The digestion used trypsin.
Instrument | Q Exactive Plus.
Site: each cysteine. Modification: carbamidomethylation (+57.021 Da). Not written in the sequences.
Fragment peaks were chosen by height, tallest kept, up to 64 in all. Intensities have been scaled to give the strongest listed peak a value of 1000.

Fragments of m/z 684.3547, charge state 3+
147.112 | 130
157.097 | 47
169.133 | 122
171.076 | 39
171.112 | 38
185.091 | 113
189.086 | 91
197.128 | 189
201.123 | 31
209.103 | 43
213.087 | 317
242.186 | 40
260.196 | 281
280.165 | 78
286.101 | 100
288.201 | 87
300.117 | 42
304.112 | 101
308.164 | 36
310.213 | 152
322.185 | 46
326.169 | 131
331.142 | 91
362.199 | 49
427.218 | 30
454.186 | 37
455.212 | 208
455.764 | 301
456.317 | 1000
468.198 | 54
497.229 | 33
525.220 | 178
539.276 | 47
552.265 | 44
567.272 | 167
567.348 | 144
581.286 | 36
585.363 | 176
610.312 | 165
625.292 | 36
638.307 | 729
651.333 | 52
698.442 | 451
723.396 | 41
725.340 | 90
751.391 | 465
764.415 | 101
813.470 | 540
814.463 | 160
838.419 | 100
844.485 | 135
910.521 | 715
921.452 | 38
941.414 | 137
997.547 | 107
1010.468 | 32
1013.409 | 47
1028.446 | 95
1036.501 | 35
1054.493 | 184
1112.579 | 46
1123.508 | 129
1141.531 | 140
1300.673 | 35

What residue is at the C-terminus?
Lysine (K)

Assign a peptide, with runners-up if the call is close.
IGCVHAISTDSPDLEPVLK
Confidence: 0.99

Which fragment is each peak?
147.11: y1, 157.10: int(SP-CO), 169.13: int(PV-CO), 171.08: int(ST-H2O), 171.11: b2, 185.09: int(SP), 189.09: int(ST), 197.13: int(PV), 201.12: int(IS), 209.10: int(HA), 213.09: int(PD), 242.19: y2-H2O, 260.20: y2, 286.10: int(STD-H2O), 300.12: int(DSP), 304.11: int(STD), 310.21: int(PVL), 322.19: int(HAI), 326.17: int(PDL), 331.14: b3, 454.19: int(GCVH), 455.21: int(PDLE), 455.76: y8^2, 456.32: y4, 468.20: int(CVHA), 539.28: a5, 552.27: int(PDLEP), 567.27: b5, 567.35: y5-H2O, 585.36: y5, 610.31: a6, 638.31: b6, 651.33: int(PDLEPV), 698.44: y6, 723.40: a7, 751.39: b7, 813.47: y7, 838.42: b8, 910.52: y8, 921.45: b9-H2O, 997.55: y9, 1054.49: b10, 1112.58: y10, 1123.51: b11-H2O, 1141.53: b11, 1300.67: y12